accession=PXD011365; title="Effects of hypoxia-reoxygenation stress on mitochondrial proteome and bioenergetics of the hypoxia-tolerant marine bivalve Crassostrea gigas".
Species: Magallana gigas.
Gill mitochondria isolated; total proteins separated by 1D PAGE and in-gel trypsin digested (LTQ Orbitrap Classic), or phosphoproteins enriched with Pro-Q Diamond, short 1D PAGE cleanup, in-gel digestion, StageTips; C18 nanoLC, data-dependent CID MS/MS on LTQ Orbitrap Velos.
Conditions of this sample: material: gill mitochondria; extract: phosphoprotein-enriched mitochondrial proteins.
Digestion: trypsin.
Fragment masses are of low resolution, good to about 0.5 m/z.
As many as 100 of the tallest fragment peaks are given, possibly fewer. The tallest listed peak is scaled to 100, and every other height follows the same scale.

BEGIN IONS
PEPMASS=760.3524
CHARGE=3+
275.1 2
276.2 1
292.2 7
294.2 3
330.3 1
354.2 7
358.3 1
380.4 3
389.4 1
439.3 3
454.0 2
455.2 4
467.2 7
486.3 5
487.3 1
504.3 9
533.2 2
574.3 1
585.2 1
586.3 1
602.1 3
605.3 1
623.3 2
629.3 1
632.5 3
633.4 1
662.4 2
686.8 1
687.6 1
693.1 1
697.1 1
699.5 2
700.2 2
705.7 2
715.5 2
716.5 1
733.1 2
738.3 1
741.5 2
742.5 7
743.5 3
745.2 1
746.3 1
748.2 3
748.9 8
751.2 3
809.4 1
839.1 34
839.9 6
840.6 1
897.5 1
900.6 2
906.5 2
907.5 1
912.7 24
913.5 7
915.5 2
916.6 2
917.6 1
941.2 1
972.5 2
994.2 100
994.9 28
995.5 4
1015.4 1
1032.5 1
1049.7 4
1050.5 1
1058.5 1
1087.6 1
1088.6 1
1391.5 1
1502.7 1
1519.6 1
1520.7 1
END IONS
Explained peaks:
486.3,y4
839.1,y13^2
912.7,y14^2
994.2,y15^2
292.2,b2
455.2,b3
602.1,b4
487.3,y4 iso1
Top candidate: YQYFPDYTIDYWHPLEK at M+1
P(correct): 0.55
Runners-up: none found